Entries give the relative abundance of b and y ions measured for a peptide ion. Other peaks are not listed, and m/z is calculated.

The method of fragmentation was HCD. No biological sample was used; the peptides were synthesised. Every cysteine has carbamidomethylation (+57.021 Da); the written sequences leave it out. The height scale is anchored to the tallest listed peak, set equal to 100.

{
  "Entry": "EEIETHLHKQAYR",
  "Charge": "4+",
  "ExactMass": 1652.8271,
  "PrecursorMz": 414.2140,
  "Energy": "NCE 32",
  "MZ": [175.12,259.09,269.14,333.19,338.18,351.53,385.21,401.72,409.22,428.23,458.26,465.92,526.79,537.28,577.31,641.84,665.37,698.38,802.43,915.52],
  "rel": [23,4,1,28,16,30,43,46,68,18,40,9,54,100,60,58,57,1,57,28],
  "label": ["y1","b2","y4^2","y5^2","y2","y8^3","y9^3","y6^2","y3","y10^3","y7^2","y11^3","y8^2","y4","y9^2","y10^2","y5","y11^2","y6","y7"]
}

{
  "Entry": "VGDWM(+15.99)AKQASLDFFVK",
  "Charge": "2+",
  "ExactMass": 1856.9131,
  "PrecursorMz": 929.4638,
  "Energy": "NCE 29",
  "MZ": [147.11,246.18,272.12,393.25,458.20,540.32,605.24,655.34,659.81,676.28,700.87,733.34,768.43,793.91,804.37,851.42,855.46,879.93,926.50,932.43,1003.47,1054.56,1090.50,1182.65,1253.69,1318.61,1400.72,1465.68,1612.75],
  "rel": [76,100,27,57,21,98,33,37,70,33,31,39,14,62,21,22,53,28,73,23,23,68,12,53,66,39,16,16,12],
  "label": ["y1","y2","b3","y3","b4","y4","b5","y5","b12^2","b6","y12^2","b13^2","y6","y13^2","b7","y14^2","y7","y15^2","y8","b8","b9","y9","b10","y10","y11","b12","y12","b13","b14"]
}

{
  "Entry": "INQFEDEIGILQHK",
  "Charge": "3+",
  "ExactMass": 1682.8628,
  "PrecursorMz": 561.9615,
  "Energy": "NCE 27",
  "MZ": [147.11,228.13,263.16,284.17,319.70,348.21,356.19,404.76,412.23,469.28,503.26,525.31,526.79,591.31,638.40,664.85,695.42,728.88,747.33,769.39,785.90,808.50,876.37,937.55,1046.48,1052.57,1159.56,1181.62,1328.68],
  "rel": [6,36,3,19,4,15,12,12,13,4,3,44,20,34,12,75,100,51,6,13,98,22,14,8,3,18,1,15,11],
  "label": ["y1","b2","y4^2","y2","y5^2","y6^2","b3","y7^2","y3","y8^2","b4","y4","y9^2","y10^2","y5","y11^2","y6","y12^2","b6","b13^2","y13^2","y7","b7","y8","b9","y9","b10","y10","y11"]
}

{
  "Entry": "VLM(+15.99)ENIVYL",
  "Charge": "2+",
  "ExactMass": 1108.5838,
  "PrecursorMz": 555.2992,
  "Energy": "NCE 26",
  "MZ": [132.10,295.17,489.24,603.28,716.36,815.43,978.50],
  "rel": [31,100,10,27,66,66,10],
  "label": ["y1","y2","b4","b5","b6","b7","b8"]
}

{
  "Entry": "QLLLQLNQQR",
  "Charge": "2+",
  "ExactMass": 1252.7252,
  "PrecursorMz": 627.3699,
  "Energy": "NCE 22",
  "MZ": [175.12,242.15,303.18,355.23,393.71,431.24,450.26,468.32,506.80,545.28,563.34,596.38,658.36,709.46,786.42,823.50,899.51,951.56,1012.59,1079.62,1125.67],
  "rel": [11,55,16,58,8,18,26,24,19,65,6,14,85,10,100,4,70,2,63,2,2],
  "label": ["y1","b2","y2","b3","y6^2","y3","y7^2","b4","y8^2","y4","y9^2","b5","y5","b6","y6","b7","y7","b8","y8","b9","y9"]
}

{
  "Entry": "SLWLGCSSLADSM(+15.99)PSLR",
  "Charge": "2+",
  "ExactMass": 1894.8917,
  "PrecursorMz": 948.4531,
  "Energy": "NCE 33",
  "MZ": [175.12,201.12,387.20,472.29,500.29,557.31,619.32,706.36,821.38,848.40,892.42,1005.50,1092.54,1179.57,1339.60,1396.62,1509.70],
  "rel": [23,29,100,79,20,7,10,47,37,6,69,37,36,41,24,83,21],
  "label": ["y1","b2","b3","y4","b4","b5","y5","y6","y7","y15^2","y8","y9","y10","y11","y12","y13","y14"]
}

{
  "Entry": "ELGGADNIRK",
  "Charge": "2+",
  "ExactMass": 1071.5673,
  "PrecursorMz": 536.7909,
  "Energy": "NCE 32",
  "MZ": [147.11,243.13,300.16,303.21,323.19,357.18,358.71,387.22,415.73,416.30,428.21,472.27,530.34,543.24,645.37,716.40,773.43,830.45,926.47,943.53],
  "rel": [6,13,1,7,3,1,8,13,67,5,1,23,24,1,27,12,16,100,4,2],
  "label": ["y1","b2","b3","y2","y5^2","b4","y6^2","y7^2","y8^2","y3","b5","y9^2","y4","b6","y5","y6","y7","y8","b9","y9"]
}

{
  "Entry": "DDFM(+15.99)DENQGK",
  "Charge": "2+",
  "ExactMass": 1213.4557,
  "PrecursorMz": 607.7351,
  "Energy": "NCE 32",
  "MZ": [147.11,204.13,231.06,332.19,378.13,492.71,575.28,690.31,837.34],
  "rel": [79,41,30,16,25,41,32,100,58],
  "label": ["y1","y2","b2","y3","b3","y8^2","y5","y6","y7"]
}

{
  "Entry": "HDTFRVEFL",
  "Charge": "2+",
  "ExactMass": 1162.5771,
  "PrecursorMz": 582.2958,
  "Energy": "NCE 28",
  "MZ": [132.10,253.09,279.17,329.16,354.14,378.69,443.21,501.21,507.28,516.75,657.31,663.38,756.38,810.45,885.42,911.50,1026.53,1032.49],
  "rel": [7,56,10,3,4,3,33,2,1,39,4,3,3,12,18,77,100,8],
  "label": ["y1","b2","y2","b5^2","b3","b6^2","b7^2","b4","y4","b8^2","b5","y5","b6","y6","b7","y7","y8","b8"]
}

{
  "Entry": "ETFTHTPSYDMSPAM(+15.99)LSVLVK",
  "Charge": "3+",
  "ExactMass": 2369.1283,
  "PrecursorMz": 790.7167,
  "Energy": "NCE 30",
  "MZ": [147.11,246.18,359.27,487.29,530.81,545.37,590.25,616.27,658.45,717.32,805.49,876.52,901.41,973.58,1060.61,1179.50,1397.57],
  "rel": [21,6,4,100,13,11,12,11,17,40,17,20,5,73,23,32,12],
  "label": ["y1","y2","y3","y9^2","y10^2","y5","b10^2","b5","y6","b6","y7","y8","b8","y9","y10","b10","b12"]
}